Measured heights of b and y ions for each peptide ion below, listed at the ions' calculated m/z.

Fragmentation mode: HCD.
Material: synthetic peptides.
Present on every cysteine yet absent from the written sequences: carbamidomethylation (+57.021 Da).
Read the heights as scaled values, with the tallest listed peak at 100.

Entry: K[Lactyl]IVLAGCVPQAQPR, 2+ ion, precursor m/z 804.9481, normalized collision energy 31
175.119	25	y1
272.172	47	y2
314.207	91	b2
400.230	24	y3
413.276	100	b3
471.267	6	y4
526.360	12	b4
597.397	7	b5
654.419	1	b6
696.379	84	y6
717.892	9	b13^2
795.447	30	y7
955.478	3	y8
1012.499	20	y9
1337.725	4	b12

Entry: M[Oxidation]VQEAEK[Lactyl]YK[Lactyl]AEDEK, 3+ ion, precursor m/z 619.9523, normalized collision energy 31
147.113	54	y1
247.111	11	b2
276.155	42	y2
375.170	36	b3
391.182	37	y3
396.193	10	y6^2
452.708	7	b7^2
477.724	21	y7^2
504.212	28	b4
520.225	33	y4
575.249	33	b5
577.782	4	y8^2
591.262	100	y5
704.292	27	b6
791.378	87	y6
856.372	1	b13^2
904.408	20	b7
954.441	89	y7
1067.471	28	b8
1154.558	3	y8
1354.637	4	y10

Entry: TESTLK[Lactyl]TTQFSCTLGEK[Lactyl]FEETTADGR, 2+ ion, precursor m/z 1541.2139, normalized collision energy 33
175.119	10	y1
231.098	27	b2
232.140	100	y2
318.130	11	b3
347.167	17	y3
418.204	8	y4
419.177	8	b4
519.252	16	y5
532.261	7	b5
620.300	34	y6
732.377	7	b6
749.342	32	y7
878.385	29	y8
1025.453	28	y9
1225.570	33	y10
1354.612	16	y11
1411.634	51	y12
1524.718	16	y13
1625.765	10	y14

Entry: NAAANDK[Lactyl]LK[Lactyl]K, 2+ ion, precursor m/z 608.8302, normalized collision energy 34
147.113	55	y1
186.087	93	b2
257.124	55	b3
328.162	3	b4
347.229	73	y2
445.253	7	y6^2
460.313	34	y3
480.772	5	y7^2
660.429	30	y4
775.456	26	y5
889.499	65	y6
960.536	100	y7
1031.573	89	y8

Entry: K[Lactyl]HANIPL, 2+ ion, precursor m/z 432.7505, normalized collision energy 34
229.155	100	y2
262.135	2	b4^2
338.182	60	b2
409.219	28	b3
523.262	56	b4
636.346	44	b5

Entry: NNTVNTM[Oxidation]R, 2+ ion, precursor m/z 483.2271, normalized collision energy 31
175.119	100	y1
229.093	78	b2
269.126	5	y4^2
318.660	5	y5^2
322.154	13	y2
330.141	13	b3
423.202	17	y3
537.245	89	y4
636.313	70	y5
737.361	70	y6
791.335	19	b7
851.404	3	y7

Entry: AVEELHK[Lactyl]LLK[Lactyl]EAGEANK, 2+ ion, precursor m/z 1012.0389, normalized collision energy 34
147.113	20	y1
171.113	28	b2
261.156	47	y2
300.155	29	b3
332.193	45	y3
429.198	44	b4
461.235	15	y4
518.257	45	y5
542.282	17	b5
589.294	45	y6
653.374	14	b10^2
679.341	55	b6
717.896	5	b11^2
718.337	38	y7
741.402	22	y12^2
797.944	9	y13^2
862.465	4	y14^2
879.457	100	b7
918.453	47	y8
926.986	12	y15^2
992.541	83	b8
1031.537	43	y9
1105.625	78	b9
1144.621	71	y10
1305.741	38	b10
1344.737	55	y11
1434.784	32	b11
1481.796	46	y12
1505.821	19	b12
1562.842	6	b13
1594.880	7	y13
1691.885	16	b14
1723.922	5	y14
1762.922	8	b15

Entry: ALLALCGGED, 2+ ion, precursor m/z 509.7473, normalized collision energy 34
134.045	73	y1
185.128	100	b2
263.087	9	y2
298.213	100	b3
369.250	68	b4
377.130	14	y4
482.334	8	b5
537.161	39	y5
650.245	7	y6